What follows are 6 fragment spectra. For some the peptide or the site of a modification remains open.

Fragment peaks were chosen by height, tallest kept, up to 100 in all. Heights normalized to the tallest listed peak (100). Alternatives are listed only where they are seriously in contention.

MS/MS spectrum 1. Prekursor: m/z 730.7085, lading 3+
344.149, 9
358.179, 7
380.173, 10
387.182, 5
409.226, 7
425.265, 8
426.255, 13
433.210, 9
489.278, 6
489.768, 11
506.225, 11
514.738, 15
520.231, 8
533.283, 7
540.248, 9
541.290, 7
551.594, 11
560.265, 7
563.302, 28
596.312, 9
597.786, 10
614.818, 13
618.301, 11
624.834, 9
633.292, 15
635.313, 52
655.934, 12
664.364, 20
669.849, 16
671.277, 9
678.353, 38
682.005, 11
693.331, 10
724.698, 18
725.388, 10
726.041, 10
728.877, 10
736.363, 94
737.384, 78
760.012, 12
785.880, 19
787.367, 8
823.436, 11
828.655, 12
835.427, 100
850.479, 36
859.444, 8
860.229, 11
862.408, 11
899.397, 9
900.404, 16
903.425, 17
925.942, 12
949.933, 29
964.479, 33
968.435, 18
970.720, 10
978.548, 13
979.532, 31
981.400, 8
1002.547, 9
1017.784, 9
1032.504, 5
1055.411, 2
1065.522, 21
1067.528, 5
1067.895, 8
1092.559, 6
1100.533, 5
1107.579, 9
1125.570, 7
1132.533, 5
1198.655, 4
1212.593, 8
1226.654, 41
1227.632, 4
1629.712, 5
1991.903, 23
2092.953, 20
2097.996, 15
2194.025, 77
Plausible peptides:
1) RVPAPTN(+0.98)LQFTEVTPESFR (confidence 0.95)
Modifications: deamidation on N7 | Elemental formula: C98H152N26O31 | Share of listed intensity explained: 46% | Protein's organism: Mus musculus
Annotation: 409.226 y3; 635.313 y5; 736.363 y6; 835.427 y7; 964.479 y8; 1065.522 y9; 1212.593 y10; 737.384 b7; 850.479 b8; 978.548 b9; 489.768 b9++; 563.302 b10++; 1226.654 b11; 678.353 b12++; 597.786 y10-H2O++; 1107.579 b10-H2O; 669.849 b12-NH3++; 1198.655 a11; 724.698 parent-H2O+++; 506.225 internal-QFTE

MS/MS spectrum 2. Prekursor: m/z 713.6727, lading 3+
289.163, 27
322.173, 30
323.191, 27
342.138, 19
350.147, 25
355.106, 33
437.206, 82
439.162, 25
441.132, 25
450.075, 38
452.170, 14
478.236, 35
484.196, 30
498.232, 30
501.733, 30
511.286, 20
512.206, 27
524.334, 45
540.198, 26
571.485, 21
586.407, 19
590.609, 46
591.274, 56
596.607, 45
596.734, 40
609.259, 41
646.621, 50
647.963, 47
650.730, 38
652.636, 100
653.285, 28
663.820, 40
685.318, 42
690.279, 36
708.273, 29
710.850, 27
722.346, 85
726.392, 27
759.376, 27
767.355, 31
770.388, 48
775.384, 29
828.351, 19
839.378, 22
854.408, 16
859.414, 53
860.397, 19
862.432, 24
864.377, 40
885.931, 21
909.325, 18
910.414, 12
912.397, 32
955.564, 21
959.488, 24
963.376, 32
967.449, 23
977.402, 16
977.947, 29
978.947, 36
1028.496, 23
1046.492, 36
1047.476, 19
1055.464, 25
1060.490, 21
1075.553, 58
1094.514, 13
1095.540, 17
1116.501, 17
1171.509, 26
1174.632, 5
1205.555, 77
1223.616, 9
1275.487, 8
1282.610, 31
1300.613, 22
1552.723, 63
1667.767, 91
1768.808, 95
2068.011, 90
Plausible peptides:
1) ALWTN(+0.98)DHALAWHLGDDFR (confidence 0.95)
Modifications: deamidation on N5 | Elemental formula: C98H135N27O28 | Share of listed intensity explained: 21% | Protein's organism: Mus musculus
Annotation: 609.259 y5; 722.346 y6; 859.414 y7; 1116.501 y9; 1552.723 y13; 1667.767 y14; 1768.808 y15; 977.947 y16++; 839.378 b7; 910.414 b8; 1094.514 b10; 1282.610 y11-H2O; 710.850 y12-NH3++

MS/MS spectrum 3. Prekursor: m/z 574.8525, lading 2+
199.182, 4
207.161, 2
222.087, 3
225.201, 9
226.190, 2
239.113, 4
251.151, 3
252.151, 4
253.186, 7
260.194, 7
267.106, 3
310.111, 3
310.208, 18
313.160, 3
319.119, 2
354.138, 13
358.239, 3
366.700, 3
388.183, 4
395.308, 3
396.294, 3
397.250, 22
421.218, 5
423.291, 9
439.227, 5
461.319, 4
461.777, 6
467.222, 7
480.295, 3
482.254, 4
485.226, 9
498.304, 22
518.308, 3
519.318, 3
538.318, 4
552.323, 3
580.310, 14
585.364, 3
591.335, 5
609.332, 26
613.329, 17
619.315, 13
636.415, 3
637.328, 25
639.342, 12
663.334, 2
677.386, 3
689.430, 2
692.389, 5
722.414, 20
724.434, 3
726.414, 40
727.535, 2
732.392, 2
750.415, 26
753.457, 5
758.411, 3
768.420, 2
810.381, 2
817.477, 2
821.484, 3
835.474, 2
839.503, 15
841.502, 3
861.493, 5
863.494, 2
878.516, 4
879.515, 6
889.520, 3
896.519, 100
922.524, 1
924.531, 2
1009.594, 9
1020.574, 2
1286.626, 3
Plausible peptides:
1) (+26.02)-ILGLLDTHLK (confidence 0.90)
Modifications: an acetaldehyde adduct on the N-terminus | Share of listed intensity explained: 50% | Protein's organism: Mus musculus
Annotation: 260.194 y2; 397.250 y3; 498.304 y4; 613.329 y5; 726.414 y6; 839.503 y7; 896.519 y8; 1009.594 y9; 310.208 b3; 423.291 b4; 889.520 b8; 480.295 y4-H2O; 821.484 y7-H2O; 878.516 y8-H2O; 225.201 a2; 239.113 internal-TH; 251.151 internal-HL; 354.138 internal-DTH; 467.222 internal-LDTH

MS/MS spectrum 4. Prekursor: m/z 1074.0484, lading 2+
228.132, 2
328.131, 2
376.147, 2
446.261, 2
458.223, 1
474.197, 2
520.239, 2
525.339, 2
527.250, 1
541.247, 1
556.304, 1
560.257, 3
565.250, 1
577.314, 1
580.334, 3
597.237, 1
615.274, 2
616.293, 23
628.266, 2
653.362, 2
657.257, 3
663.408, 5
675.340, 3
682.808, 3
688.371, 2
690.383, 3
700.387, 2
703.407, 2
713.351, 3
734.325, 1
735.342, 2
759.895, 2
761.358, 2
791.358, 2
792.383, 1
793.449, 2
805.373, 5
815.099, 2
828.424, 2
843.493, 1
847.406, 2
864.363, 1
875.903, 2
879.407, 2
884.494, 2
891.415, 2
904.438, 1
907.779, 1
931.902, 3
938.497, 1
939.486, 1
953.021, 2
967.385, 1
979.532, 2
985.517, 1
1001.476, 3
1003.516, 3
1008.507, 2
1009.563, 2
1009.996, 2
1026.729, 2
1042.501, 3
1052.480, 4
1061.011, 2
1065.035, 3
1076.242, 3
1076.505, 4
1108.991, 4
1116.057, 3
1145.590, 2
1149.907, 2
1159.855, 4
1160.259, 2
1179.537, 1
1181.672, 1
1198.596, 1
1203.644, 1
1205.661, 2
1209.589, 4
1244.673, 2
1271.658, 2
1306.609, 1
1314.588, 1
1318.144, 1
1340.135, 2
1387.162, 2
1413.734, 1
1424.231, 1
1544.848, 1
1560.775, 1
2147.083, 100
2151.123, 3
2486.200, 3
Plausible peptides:
1) IN(+0.98)SAAFEAVVVTNTIPQEDK (confidence 0.30)
Annotation: 616.293 y5; 1413.734 y13; 458.223 b5; 734.325 b7; 805.373 b8; 904.438 b9; 1003.516 b10; 1203.644 b12; 1008.507 y19-H2O++; 985.517 b10-H2O; 1065.035 parent-H2O++; 2147.083 parent

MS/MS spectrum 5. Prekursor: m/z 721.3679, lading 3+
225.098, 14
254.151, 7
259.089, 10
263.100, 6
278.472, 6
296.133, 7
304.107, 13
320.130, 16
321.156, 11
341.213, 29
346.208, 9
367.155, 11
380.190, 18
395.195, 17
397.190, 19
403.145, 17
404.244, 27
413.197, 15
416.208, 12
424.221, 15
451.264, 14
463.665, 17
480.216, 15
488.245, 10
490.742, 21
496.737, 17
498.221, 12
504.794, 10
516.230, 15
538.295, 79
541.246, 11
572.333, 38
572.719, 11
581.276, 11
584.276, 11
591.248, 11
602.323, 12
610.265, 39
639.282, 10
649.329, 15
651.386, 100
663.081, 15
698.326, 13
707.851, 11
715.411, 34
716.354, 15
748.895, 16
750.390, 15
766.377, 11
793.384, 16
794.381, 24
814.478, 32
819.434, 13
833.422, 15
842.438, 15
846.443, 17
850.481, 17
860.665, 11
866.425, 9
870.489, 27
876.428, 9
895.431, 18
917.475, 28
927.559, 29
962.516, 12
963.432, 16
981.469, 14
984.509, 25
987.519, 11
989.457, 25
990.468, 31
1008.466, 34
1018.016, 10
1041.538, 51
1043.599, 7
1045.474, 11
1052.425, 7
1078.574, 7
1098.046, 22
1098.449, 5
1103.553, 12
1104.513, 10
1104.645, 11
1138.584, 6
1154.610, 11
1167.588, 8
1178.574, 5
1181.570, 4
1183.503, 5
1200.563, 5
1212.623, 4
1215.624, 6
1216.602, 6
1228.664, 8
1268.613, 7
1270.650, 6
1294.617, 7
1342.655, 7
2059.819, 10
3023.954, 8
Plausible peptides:
1) SPASHEIATNLGDFAISLYR (confidence 0.90)
Modifications: none | Elemental formula: C96H148N26O31 | Share of listed intensity explained: 31%
Annotation: 451.264 y3; 538.295 y4; 651.386 y5; 984.509 y8; 1041.538 y9; 1154.610 y10; 480.216 b5; 793.384 b8; 397.190 b8++; 1008.466 b10; 1178.574 b12; 321.156 y2-NH3; 833.422 y15-NH3++; 591.248 b6-H2O; 296.133 b6-H2O++; 876.428 b9-H2O; 990.468 b10-H2O; 1103.553 b11-H2O; 1104.513 b11-NH3; 581.276 b12-NH3++; 380.190 internal-HEI

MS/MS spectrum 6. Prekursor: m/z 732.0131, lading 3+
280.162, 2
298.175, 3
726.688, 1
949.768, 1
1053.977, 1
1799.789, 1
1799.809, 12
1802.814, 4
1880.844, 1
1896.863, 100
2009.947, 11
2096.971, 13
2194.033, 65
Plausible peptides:
1) PSLPPFERPEAEAMC(+57.02)TSFK (confidence 0.60)
Annotation: 1799.809 y15; 1896.863 y16; 2009.947 y17; 2096.971 y18; 298.175 b3; 280.162 b3-H2O; 2194.033 parent

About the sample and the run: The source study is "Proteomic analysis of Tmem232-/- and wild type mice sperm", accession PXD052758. The sample was obtained from Mus musculus. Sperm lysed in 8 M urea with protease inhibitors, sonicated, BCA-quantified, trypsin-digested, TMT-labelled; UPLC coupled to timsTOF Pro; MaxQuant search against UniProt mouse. Proteolytic enzyme: trypsin. What were the spectra measured on? timsTOF Pro. Processing: isotope clusters collapsed and converted to charge 1; other peaks left as measured.